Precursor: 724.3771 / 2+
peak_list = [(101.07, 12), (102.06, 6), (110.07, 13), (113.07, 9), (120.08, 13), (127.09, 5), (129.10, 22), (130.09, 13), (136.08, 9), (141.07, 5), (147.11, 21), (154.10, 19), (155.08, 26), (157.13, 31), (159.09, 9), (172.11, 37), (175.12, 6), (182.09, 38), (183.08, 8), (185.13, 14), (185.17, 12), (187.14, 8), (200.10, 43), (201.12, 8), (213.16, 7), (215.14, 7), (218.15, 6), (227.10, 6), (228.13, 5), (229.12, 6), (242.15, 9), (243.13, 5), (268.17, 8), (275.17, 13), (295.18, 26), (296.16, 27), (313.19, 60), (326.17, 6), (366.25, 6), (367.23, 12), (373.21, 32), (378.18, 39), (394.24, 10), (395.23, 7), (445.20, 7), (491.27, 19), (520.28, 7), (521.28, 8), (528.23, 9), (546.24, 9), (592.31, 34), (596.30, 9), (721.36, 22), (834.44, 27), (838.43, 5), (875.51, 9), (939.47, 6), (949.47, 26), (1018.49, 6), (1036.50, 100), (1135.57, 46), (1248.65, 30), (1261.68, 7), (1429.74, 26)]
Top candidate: QALVSDLETICGAK [confident]
Monoisotopic mass: 1446.7388 Da
Precursor mass error: +0.6 ppm
Backbone bonds with an ion: 12 of 13
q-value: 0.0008
Protein: Tripartite motif-containing protein 3 (TRIM3, O75382)
Observed mass: 1446.740 Da
Peak assignments: {"a1": 101.07, "immonium E": 102.06, "y1-H2O": 129.10, "y1-NH3": 130.09, "y1": 147.11, "internal AL-CO": 157.13, "a2": 172.11, "b2-H2O": 182.09, "b2-NH3": 183.08, "internal AL": 185.13, "internal LV-CO": 185.17, "internal TI-CO": 187.14, "b2": 200.10, "y2-NH3": 201.12, "internal LV": 213.16, "internal TI": 215.14, "y2": 218.15, "internal DL": 229.12, "internal LE": 243.13, "y3": 275.17, "b3-H2O": 295.18, "b3-NH3": 296.16, "b3": 313.19, "y4": 378.18, "b4-H2O": 394.24, "b4-NH3": 395.23, "internal SDLE": 445.20, "y5": 491.27, "y6": 592.31, "b6-H2O": 596.30, "y7": 721.36, "y8": 834.44, "b8-H2O": 838.43, "b9-H2O": 939.47, "y9": 949.47, "y10-H2O": 1018.49, "y10": 1036.50, "y11": 1135.57, "y12": 1248.65}

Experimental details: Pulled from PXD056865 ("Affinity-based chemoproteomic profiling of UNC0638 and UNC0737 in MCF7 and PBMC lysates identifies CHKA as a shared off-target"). The sample comes from Homo sapiens. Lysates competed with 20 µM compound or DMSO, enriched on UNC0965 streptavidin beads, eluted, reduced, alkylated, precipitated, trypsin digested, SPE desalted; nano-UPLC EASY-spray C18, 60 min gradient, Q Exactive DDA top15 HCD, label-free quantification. The protein sample was treated with trypsin for digestion. Spectra from Q Exactive. The software merged each recognised isotope cluster into one peak at charge 1.